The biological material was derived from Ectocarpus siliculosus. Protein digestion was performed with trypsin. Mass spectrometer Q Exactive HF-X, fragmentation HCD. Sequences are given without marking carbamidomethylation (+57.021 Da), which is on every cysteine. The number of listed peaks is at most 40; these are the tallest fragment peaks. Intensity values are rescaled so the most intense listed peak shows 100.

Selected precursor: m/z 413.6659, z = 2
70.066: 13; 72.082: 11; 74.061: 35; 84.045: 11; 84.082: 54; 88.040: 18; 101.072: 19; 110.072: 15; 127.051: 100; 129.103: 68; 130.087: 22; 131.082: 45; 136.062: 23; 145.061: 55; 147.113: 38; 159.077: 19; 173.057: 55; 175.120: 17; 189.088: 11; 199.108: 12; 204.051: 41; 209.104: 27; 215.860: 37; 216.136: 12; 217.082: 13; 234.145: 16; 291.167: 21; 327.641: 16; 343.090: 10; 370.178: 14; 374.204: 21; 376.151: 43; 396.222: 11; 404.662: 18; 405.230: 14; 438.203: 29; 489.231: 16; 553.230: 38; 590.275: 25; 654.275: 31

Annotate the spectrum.
147.113 = y1, 234.145 = y2, 291.167 = y3, 438.203 = y4, 553.230 = y5, 654.275 = y6, 327.641 = y6 2+, 173.057 = b2, 129.103 = y1-H2O, 130.087 = y1-NH3, 216.136 = y2-H2O, 374.204 = y4-CH4SO, 489.231 = y5-CH4SO, 590.275 = y6-CH4SO, 376.151 = y7-H2O 2+, 145.061 = a2, 404.662 = p-H2O 2+, 74.061 = T immonium, 84.082 = K-NH3 immonium, 88.040 = D immonium

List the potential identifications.
  GDTDM(+15.99)GSK (prob. 0.99)

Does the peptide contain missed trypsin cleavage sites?
The peptide contains none.

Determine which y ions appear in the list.
y1, y2, y3, y4, y5 and y6.